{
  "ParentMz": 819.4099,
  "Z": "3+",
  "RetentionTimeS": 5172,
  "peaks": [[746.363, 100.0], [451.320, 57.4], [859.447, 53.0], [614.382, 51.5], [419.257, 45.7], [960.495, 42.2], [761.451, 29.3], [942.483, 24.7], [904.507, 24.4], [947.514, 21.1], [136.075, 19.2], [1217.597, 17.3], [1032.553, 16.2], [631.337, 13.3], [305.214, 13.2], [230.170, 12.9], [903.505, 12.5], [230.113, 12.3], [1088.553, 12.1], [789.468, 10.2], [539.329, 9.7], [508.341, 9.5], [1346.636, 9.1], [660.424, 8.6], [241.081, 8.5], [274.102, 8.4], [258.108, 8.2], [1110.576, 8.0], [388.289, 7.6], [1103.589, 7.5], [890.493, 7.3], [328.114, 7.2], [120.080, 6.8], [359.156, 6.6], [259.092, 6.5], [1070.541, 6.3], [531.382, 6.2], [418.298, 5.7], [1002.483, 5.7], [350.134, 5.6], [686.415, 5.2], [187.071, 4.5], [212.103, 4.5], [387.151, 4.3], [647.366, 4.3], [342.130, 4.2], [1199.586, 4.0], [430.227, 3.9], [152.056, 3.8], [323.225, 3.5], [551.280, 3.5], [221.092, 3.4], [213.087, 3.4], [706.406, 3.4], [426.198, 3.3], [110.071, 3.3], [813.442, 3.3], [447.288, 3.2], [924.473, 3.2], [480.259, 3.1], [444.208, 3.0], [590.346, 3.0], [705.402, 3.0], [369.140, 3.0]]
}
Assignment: (+304.21)-NPDDITQEEYGEFYK(+304.21), 0.99
Modifications: a TMTpro tag on the N-terminus and a TMTpro tag on K15
Formula: C98[13C]14H164N20[15N]4O37
Theoretical neutral mass: 2455.2040 Da
Mass error: +1.6 ppm
Intensity explained: 75%
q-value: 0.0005
Protein match: Heat shock protein HSP 90-beta (Hsp90ab1, P11499)
Position in protein: 292-306
Protein's organism: Mus musculus
Ions assigned: {"746.36": "b4+", "451.32": "y1+", "859.45": "b5+", "614.38": "y2+", "419.26": "b1+", "960.50": "b6+", "761.45": "y3+", "942.48": "b6-H2O+", "947.51": "y5+", "136.08": "imm. Y", "1217.60": "b8+", "631.34": "b3+", "305.21": "tag ion", "230.11": "internal TQ", "1088.55": "b7+", "1346.64": "b9+", "241.08": "internal EE-H2O", "258.11": "internal QE", "1110.58": "y6+", "890.49": "y4+", "328.11": "internal PDD", "120.08": "imm. F", "359.16": "internal TQE", "259.09": "internal EE", "1070.54": "b7-H2O+", "350.13": "internal EYG", "187.07": "internal GE", "212.10": "internal TQ-H2O", "387.15": "internal QEE", "1199.59": "b8-H2O+", "221.09": "internal YG", "213.09": "internal PD", "369.14": "internal QEE-H2O"}

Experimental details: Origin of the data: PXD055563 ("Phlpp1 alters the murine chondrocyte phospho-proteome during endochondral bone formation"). The specimen is from Mus musculus. Sample details: material: chondrocytes; extract: phosphopeptide enriched (Fe-NTA); fraction: 02. Peptides were generated by digestion with trypsin. Instrument for these spectra: Orbitrap Fusion Lumos.